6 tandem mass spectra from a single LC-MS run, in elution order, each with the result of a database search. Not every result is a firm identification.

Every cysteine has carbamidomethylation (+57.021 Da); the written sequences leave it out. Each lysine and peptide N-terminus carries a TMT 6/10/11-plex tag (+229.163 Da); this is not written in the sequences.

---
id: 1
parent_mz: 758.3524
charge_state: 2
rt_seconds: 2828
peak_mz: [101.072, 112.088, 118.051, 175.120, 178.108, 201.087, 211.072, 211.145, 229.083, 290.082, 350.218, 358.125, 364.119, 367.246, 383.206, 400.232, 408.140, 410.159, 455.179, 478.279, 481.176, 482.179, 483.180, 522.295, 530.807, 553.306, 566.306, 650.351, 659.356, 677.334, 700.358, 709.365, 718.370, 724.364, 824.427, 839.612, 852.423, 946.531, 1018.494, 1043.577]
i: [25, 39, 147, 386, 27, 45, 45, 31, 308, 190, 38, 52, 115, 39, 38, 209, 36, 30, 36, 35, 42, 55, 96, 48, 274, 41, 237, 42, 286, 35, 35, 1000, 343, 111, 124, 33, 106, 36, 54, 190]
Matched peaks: none made
Possible identities: no confident match
Measured neutral mass: 1514.690 Da

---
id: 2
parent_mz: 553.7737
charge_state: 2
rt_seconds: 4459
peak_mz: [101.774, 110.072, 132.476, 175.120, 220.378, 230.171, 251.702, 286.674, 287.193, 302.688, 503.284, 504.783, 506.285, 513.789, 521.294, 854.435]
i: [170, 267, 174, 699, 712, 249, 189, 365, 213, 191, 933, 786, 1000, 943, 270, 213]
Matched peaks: none made
Possible identities: no confident match
Measured neutral mass: 1105.533 Da

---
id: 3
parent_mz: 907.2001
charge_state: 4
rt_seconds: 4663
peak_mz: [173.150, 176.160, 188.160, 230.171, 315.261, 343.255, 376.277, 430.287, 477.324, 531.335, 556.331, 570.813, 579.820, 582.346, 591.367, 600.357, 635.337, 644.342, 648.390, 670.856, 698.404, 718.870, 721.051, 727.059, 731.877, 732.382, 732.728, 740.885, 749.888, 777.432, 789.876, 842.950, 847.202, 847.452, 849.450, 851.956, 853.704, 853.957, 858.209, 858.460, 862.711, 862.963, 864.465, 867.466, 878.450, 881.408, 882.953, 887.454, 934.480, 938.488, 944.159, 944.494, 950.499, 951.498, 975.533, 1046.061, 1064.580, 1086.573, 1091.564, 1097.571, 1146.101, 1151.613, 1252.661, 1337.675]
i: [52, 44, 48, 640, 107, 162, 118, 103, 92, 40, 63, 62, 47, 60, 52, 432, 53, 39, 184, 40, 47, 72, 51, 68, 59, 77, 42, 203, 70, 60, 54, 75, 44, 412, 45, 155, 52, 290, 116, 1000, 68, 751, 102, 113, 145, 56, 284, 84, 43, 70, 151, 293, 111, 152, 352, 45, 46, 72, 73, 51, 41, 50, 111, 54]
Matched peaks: y_1 376.277 | y_2 477.324 | y_3 591.367 | y_4 648.390 | y_5 777.432 | y_6 864.465 | y_7 951.498 | y_8 1064.580 | y_9 1151.613 | y_10 1252.661 | y_15++ 975.533 | b_1 343.255 | b_2 430.287 | b_3 531.335 | b_4-H3PO4 600.357 | b_9-H3PO4++ 570.813 | b_10-H3PO4++ 635.337 | b_11-H3PO4++ 670.856 | b_13-H3PO4++ 789.876 | a_1 315.261 | internal PGAKD 698.404 | whole tag 230.171
Possible identities:
#1 LSTS[Phospho]PATRDEAAS[Phospho]PGAKDTSLSSEGNTK, highly likely
Modifications: phosphorylation on S4 and phosphorylation on S13 | Measured neutral mass: 3624.771 Da

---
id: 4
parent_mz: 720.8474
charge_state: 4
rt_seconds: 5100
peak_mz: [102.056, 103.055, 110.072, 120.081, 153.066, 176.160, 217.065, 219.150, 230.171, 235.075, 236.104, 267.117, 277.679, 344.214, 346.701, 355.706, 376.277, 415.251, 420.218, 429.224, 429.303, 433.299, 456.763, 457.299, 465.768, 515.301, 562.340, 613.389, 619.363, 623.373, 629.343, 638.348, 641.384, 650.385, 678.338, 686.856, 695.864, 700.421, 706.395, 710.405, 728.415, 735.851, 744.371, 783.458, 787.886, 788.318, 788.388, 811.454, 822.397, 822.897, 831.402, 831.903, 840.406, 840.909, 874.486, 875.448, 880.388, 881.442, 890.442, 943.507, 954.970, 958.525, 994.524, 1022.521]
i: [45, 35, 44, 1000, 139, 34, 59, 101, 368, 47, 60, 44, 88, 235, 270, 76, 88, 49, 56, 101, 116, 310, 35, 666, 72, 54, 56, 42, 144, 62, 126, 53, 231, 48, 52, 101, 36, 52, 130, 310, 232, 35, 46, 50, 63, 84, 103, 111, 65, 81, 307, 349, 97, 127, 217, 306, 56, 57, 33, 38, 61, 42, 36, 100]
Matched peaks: y_1 376.277 | y_2 433.299 | y_3 562.340 | y_4 619.363 | y_5 706.395 | y_7 874.486 | y_11++ 678.338 | y_12++ 735.851 | y_15++ 880.388 | b_1 344.214 | b_2 457.299 | b_4 641.384 | b_5 728.415 | b_6 875.448 | b_7 1022.521 | y_8-H3PO4 943.507 | y_11-H3PO4++ 629.343 | y_12-H3PO4++ 686.856 | y_13-H3PO4++ 744.371 | y_14-H3PO4++ 787.886 | y_15-H3PO4++ 831.402 | b_4-H2O 623.373 | b_5-H2O 710.405 | b_6-CH4SO 811.454 | b_7-CH4SO 958.525 | a_2 429.303 | a_4 613.389 | a_5 700.421 | a_7 994.524 | internal SM[Oxidation]-H2O 217.065 | internal SM[Oxidation] 235.075 | E immonium 102.056 | F immonium 120.081 | whole tag 230.171 | y_14-H3PO4++ 13C 788.388 | y_15-H3PO4++ 13C 831.903
Possible identities:
#1 NLPSSM[Oxidation]FVSSDDASRS[Phospho]PASGEGK, more likely than not
#2 NLPSSM[Oxidation]FVSSDDAS[Phospho]RSPASGEGK, less likely
The site of the modification is ambiguous.
Measured neutral mass: 2879.360 Da

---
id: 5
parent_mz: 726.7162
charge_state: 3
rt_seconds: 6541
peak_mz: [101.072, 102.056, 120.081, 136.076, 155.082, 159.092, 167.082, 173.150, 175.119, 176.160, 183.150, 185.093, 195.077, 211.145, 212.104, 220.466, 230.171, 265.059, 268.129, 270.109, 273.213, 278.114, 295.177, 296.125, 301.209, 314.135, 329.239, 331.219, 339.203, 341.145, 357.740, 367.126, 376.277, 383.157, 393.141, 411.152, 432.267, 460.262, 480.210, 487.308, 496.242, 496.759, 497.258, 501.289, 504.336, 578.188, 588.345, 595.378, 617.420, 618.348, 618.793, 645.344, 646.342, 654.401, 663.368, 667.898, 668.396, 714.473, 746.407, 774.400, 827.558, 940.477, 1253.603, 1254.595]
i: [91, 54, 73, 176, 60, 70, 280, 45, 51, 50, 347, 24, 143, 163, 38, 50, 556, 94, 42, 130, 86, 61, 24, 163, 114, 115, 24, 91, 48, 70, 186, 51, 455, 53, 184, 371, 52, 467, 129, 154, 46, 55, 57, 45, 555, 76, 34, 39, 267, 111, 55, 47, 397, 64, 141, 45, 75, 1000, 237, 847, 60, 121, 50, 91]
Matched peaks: y_1 376.277 | y_2 504.336 | y_3 617.420 | y_4 714.473 | y_4++ 357.740 | y_5 827.558 | b_1 331.219 | b_2 460.262 | b_3 646.342 | b_4 774.400 | y_2-NH3 487.308 | y_9-H2O++ 645.344 | b_6-H3PO4 940.477 | b_9-H3PO4 1253.603 | a_2 432.267 | a_3 618.348 | a_4 746.407 | internal IP-CO 183.150 | internal IP 211.145 | internal PS[Phospho] 265.059 | internal PTD-H2O 296.125 | internal PTD 314.135 | internal PLQ 339.203 | internal PS[Phospho]PTD 578.188 | Q immonium 101.072 | E immonium 102.056 | W immonium 159.092 | whole tag 230.171
Possible identities:
#1 TEWQPS[Phospho]PTDIPLQK, highly likely
Modifications: phosphorylation on S6 | Measured neutral mass: 2177.127 Da

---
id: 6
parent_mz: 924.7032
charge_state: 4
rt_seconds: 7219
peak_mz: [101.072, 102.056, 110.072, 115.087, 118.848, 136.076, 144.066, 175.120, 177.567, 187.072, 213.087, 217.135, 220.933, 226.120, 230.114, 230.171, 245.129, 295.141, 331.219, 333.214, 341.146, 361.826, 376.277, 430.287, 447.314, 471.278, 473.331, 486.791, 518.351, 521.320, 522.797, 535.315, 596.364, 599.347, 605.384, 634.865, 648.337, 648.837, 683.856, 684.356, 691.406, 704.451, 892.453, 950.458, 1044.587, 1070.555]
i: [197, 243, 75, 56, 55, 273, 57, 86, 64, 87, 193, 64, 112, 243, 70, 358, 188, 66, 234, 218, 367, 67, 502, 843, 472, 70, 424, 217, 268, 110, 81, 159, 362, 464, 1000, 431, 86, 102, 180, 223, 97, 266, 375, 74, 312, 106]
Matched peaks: y_1 376.277 | y_2 447.314 | y_3 518.351 | y_4 605.384 | y_5 704.451 | y_8 1044.587 | y_8++ 522.797 | b_1 331.219 | b_2 430.287 | b_4-H3PO4 596.364 | b_8-H3PO4 1070.555 | internal EG 187.072 | internal PD 213.087 | internal PQ 226.120 | internal SAA 230.114 | internal PDQ 341.146 | Q immonium 101.072 | E immonium 102.056 | whole tag 230.171
Possible identities:
#1 TVPS[Phospho]PPIS[Phospho]PQALVEGENDEQSSPDQVSAAK, highly likely
Modifications: phosphorylation on S4 and phosphorylation on S8 | Measured neutral mass: 3694.784 Da

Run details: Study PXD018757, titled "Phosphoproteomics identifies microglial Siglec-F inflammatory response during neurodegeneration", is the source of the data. Sample: Mus musculus. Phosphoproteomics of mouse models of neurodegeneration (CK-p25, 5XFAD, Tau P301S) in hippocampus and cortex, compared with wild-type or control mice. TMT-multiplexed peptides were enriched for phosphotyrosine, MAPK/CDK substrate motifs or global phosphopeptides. Recorded for this sample: method: TMT labelled, phosphopeptide enrichment, LC-MS/MS. Digestion protease: trypsin. For these spectra the fragmentation method was HCD.